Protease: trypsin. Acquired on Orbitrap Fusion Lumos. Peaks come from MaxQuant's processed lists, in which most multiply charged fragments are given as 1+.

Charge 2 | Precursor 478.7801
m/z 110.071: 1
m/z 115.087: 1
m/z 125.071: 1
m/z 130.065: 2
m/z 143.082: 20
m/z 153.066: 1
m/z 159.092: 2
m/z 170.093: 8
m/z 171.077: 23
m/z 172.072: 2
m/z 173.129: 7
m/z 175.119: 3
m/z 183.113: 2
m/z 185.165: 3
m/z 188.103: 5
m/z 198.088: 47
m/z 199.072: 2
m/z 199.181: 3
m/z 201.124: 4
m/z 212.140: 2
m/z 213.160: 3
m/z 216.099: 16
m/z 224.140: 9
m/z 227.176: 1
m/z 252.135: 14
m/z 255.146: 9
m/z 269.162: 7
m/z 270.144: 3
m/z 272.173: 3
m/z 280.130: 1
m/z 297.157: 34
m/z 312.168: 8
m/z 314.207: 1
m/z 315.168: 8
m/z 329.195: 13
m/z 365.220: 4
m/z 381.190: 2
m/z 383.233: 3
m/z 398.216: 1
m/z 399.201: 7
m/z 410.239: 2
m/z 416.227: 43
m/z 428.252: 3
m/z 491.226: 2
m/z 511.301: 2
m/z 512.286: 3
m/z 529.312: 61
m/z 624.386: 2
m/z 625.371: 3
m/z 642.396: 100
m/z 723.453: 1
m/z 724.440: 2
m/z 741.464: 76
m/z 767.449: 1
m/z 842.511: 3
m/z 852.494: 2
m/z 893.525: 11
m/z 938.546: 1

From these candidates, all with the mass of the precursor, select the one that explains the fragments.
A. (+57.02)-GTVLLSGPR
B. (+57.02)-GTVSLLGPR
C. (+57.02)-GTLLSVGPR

A ((+57.02)-GTVLLSGPR).

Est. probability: 0.85
Matched peaks:
internal TV-CO 173.13
y1+ 175.12
internal TV-H2O 183.11
internal VL-CO 185.17
a2+ 188.10
b2-H2O+ 198.09
internal LL-CO 199.18
internal TV 201.12
internal VL 213.16
b2+ 216.10
internal LL 227.18
y2-NH3+ 255.15
y2+ 272.17
b3-H2O+ 297.16
y3-NH3+ 312.17
internal TVL 314.21
b3+ 315.17
y3+ 329.20
y4-H2O+ 398.22
y4-NH3+ 399.20
b4-H2O+ 410.24
y4+ 416.23
b4+ 428.25
y5-H2O+ 511.30
y5-NH3+ 512.29
y5+ 529.31
y6-H2O+ 624.39
y6-NH3+ 625.37
y6+ 642.40
y7-H2O+ 723.45
y7-NH3+ 724.44
y7+ 741.46
y8+ 842.51